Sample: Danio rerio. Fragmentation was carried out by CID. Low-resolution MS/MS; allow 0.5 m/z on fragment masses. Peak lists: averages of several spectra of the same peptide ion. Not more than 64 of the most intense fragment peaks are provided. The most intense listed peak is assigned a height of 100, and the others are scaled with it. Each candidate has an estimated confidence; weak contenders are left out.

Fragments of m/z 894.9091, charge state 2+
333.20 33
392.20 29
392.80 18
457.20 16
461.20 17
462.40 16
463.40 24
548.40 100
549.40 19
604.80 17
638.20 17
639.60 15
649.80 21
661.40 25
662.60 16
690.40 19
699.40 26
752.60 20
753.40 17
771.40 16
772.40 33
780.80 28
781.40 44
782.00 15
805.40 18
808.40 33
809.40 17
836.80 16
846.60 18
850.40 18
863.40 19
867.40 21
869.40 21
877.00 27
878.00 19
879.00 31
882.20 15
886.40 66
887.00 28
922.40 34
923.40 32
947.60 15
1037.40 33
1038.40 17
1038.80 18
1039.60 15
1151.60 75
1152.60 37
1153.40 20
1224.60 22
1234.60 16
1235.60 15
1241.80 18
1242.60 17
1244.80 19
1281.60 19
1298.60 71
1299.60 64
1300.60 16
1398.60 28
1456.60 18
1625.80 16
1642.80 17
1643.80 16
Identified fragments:
| m/z | ion |
|---|---|
| 333.20 | y_3 +GEK |
| 461.20 | y_4 +Q |
| 548.40 | y_5 +S |
| 661.40 | y_6 +I |
| 808.40 | y_7 +M[Oxidation] |
| 922.40 | y_8 +N |
| 1037.40 | y_9 +D |
| 1151.60 | y_10 +N |
| 1298.60 | y_11 +F |
| 649.80 | y_11^2 |
| 699.40 | y_12^2 +V |
| 780.80 | y_13^2 +Y |
| 392.20 | b_3 +VEY |
| 638.20 | b_5 +VF |
| 867.40 | b_7 +ND |
| 1456.60 | b_12 |
| 1642.80 | b_14 +GE |
| 1281.60 | y_11-NH3 |
| 850.40 | b_7-NH3 |
| 1224.60 | b_10-NH3 |
| 886.40 | p-H2O^2 |
| 549.40 | y_5 13C |
| 809.40 | y_7 13C |
| 1038.40 | y_9 13C |
| 1152.60 | y_10 13C |
| 1299.60 | y_11 13C |
| 1643.80 | b_14 13C |
Leading candidate: VEYVFNDNM[Oxidation]ISQGEK (near certain, 99%)
Formula: C77H117N19O28S; Theoretical neutral mass: 1787.8036 Da; Bond coverage: 12 of 14; Residues whose order the peaks leave open: V1-E2, G13-E14